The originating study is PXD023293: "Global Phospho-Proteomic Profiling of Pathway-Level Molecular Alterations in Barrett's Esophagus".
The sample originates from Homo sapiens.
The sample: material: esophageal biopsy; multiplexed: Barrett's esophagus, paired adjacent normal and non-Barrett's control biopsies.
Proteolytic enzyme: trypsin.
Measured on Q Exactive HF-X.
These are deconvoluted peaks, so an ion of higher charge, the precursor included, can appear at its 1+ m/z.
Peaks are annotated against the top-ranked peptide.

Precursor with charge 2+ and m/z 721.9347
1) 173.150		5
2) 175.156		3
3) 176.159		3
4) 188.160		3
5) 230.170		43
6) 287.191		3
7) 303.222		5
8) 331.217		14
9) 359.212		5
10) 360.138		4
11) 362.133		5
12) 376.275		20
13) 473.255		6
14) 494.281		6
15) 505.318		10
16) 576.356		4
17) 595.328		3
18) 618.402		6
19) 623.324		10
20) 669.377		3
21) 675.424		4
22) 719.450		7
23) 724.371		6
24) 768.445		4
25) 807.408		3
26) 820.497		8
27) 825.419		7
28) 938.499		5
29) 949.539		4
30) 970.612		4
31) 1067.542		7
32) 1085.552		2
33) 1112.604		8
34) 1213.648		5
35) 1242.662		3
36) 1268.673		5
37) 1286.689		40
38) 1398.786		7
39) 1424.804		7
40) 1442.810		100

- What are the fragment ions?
  y1 +K(tmt) = 376.275, y2 +E = 505.318, y3 +A = 576.356, y4 +V = 675.424, y7 +PVV = 970.612, b1 +(tmt)-E = 359.212, b2 +N = 473.255, b4 +PV = 669.377, b5 +V = 768.445, a1 = 331.217, cleaved tag = 230.170

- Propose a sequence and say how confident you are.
  (tmt)-ENPVVVAEK(tmt), 99%

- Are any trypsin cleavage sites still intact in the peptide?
  No.

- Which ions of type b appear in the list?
  b1, b2, b4 and b5.